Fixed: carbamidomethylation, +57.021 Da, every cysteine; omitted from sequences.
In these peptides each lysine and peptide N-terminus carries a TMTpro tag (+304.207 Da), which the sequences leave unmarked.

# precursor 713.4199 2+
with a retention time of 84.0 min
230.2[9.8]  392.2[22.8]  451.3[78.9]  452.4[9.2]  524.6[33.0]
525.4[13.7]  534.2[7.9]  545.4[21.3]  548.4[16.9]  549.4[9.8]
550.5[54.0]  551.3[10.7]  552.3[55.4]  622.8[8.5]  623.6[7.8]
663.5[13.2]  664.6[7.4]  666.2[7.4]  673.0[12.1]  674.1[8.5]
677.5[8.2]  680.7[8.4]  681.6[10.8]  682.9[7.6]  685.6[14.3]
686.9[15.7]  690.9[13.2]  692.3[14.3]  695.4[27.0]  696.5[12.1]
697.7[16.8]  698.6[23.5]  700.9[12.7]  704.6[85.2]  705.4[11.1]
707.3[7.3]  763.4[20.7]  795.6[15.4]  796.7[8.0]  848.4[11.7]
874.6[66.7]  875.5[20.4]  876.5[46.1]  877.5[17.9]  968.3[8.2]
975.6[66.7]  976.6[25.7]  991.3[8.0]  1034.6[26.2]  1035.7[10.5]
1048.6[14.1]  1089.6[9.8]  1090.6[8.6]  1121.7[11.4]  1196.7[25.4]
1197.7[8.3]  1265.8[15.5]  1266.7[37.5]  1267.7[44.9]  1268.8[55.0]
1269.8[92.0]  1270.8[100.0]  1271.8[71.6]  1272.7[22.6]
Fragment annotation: y1 at 451.3 | y2 at 550.5 | y3 at 663.5 | y5 at 874.6 | y6 at 1034.6 | b1 at 392.2 | b2 at 552.3 | b4 at 763.4 | b5 at 876.5 | b6 at 975.6 | b2-H2O at 534.2 | prec-H2O^2 at 704.6 | y1 iso1 at 452.4 | y2 iso1 at 551.3 | y3 iso1 at 664.6 | y5 iso1 at 875.5 | b5 iso1 at 877.5 | b6 iso1 at 976.6 | y6 iso1 at 1035.7
Candidates:
1. SCPNIVK - 95%
Mods: only the fixed ones; Elemental formula: C50[13C]14H110N12[15N]4O17S; Share of listed intensity explained: 41%; Bonds covered: 5 of 6; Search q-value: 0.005; Species: Homo sapiens; Neutral mass: 1424.825 Da; Residues whose order the peaks leave open: P3-N4

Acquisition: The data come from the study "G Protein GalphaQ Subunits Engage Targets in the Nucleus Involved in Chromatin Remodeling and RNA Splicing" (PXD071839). The sample was obtained from Homo sapiens. Proteolysis: trypsin. Instrument used: Orbitrap Fusion. Fragmentation used: CID. MS2 resolution: low (0.5 m/z tolerance).